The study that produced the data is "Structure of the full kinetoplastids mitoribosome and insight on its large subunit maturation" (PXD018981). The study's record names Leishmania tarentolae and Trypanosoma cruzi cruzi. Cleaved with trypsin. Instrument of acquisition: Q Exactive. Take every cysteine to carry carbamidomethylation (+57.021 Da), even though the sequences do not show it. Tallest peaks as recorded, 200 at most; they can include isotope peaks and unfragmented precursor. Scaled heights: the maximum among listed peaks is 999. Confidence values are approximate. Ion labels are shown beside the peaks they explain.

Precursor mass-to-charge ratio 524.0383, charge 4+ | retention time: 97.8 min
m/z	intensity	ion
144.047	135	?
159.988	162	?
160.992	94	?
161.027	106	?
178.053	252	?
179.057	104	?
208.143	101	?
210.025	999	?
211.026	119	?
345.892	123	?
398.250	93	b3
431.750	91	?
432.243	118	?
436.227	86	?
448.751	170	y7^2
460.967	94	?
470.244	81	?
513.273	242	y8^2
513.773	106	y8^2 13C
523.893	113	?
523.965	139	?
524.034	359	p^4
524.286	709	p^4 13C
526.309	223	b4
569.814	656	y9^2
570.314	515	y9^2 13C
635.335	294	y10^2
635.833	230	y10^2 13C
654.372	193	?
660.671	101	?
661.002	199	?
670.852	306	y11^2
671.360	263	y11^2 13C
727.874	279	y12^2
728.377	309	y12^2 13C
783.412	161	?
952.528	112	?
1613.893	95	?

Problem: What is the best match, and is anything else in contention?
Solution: LRQQLNAMLEEERLPPR (0.99)

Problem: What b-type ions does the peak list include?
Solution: b3 and b4.

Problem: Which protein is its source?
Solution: 30S ribosomal protein S8 (C3747_2g599, A0A2V2XTC2, Trypanosoma cruzi), residues 56 to 72; the same sequence is also encoded elsewhere (other genes: 4).